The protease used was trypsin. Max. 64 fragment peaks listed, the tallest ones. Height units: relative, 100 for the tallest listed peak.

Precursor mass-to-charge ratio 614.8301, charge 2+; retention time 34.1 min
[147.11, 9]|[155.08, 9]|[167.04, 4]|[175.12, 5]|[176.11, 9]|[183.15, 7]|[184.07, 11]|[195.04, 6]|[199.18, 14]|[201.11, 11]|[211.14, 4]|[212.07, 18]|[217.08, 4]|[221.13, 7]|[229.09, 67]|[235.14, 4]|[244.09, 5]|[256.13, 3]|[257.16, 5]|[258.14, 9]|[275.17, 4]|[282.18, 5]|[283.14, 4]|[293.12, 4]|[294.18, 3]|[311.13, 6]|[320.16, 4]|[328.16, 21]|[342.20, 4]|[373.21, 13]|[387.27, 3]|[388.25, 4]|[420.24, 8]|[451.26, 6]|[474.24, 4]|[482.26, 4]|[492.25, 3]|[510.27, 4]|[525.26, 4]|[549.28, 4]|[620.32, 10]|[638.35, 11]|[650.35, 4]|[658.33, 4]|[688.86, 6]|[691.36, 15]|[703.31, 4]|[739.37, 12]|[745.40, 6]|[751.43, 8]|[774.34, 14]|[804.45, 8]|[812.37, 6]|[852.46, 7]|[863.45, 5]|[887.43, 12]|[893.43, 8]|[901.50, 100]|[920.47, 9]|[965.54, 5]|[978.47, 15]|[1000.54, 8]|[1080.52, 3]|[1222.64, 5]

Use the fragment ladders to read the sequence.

With a charge of 2+, the precursor at m/z 614.8301 amounts to 1227.646 Da as a neutral molecule.

The y-ion series, read from the C-terminus, with a start of 19.018 (water plus a proton):
y1 147.11: +128.09 = K
y ion 420.24: +273.13 = a gap consistent with S + W
y ion 549.28: +129.04 = E
y ion 620.32: +71.04 = A
y ion 691.36: +71.04 = A
y ion 804.45: +113.09 = L/I
y ion 901.50: +97.05 = P
Last y ion to whole peptide (MH+): 327.15 = an unread stretch

From a start of one proton (1.007), the b ions read from the N-terminal end:
b2 229.09: +228.08 = a gap consistent with M + P, or N + N
b3 328.16: +99.07 = V

What the steps support is [228.08 Da]VPLAAE[273.13 Da]K; they leave the rest open. L = Leu or Ile.

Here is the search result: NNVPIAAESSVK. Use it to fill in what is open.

228.08: NN, 228.086 by calculation
273.13: SSV, 273.132 by calculation
Its calculated mass is 1227.646 Da, and the precursor gives 1227.646.

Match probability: 99%
Peak annotations: 147.11 [y1], 183.15 [internal-PI-CO], 211.14 [internal-PI], 212.07 [b2-NH3], 217.08 [internal-ES], 229.09 [b2], 282.18 [internal-PIA], 311.13 [b3-NH3], 328.16 [b3], 420.24 [y4], 451.26 [y9++], 482.26 [internal-PIAAE], 549.28 [y5], 620.32 [y6], 691.36 [y7], 804.45 [y8], 901.50 [y9]
Likely interfering peptide: VEIIANDQGNR (2+), giving 175.12 [y1], 342.20 [b3], 474.24 [y4], 703.31 [y6], 887.43 [y8]